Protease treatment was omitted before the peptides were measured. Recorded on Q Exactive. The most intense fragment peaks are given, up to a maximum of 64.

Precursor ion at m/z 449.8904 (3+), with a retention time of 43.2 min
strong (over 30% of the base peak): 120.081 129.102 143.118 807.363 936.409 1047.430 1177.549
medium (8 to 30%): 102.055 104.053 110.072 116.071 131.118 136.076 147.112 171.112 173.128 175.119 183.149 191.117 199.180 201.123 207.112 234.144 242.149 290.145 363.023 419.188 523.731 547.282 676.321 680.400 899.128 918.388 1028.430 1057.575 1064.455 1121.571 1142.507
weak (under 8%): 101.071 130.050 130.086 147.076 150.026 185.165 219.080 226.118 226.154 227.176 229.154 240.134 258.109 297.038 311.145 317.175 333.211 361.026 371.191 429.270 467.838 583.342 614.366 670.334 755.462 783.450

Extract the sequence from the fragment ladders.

The precursor appears at m/z 449.8904 with charge 3+; its neutral mass is 1346.649 Da.

y series read C-terminus first; origin at water plus a proton (19.018):
y1 175.119: +156.101 = R
y2 290.145: +115.026 = D
y3 419.188: +129.043 = E
y4 547.282: +128.094 = K
y5 676.321: +129.039 = E
y6 807.363: +131.042 = M
y7 936.409: +129.046 = E
y9 1177.549: +241.140 = a gap that could be L/I + Q
End of the y ladder to MH+: 170.11 = a gap that could be A + V, or G + L/I

These steps get as far as [170.11 Da][241.140 Da]EMEKEDR, leaving the gaps open.

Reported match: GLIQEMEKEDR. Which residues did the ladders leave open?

GL weighs 170.106, for the gap of 170.11.
IQ weighs 241.143, for the gap of 241.140.
Peptide mass: 1346.650 Da (calculated).

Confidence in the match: 99%
Matched peaks: 101.071 [immonium Q], 102.055 [immonium E], 104.053 [immonium M], 143.118 [a(2)], 171.112 [b(2)], 175.119 [y(1)], 199.180 [LI-CO internal], 227.176 [LI internal], 242.149 [IQ internal], 258.109 [QE internal], 290.145 [y(2)], 371.191 [IQE internal], 419.188 [y(3)], 523.731 [y(8)-H2O²⁺], 547.282 [y(4)], 676.321 [y(5)], 807.363 [y(6)], 918.388 [y(7)-H2O], 936.409 [y(7)], 1047.430 [y(8)-NH3], 1177.549 [y(9)]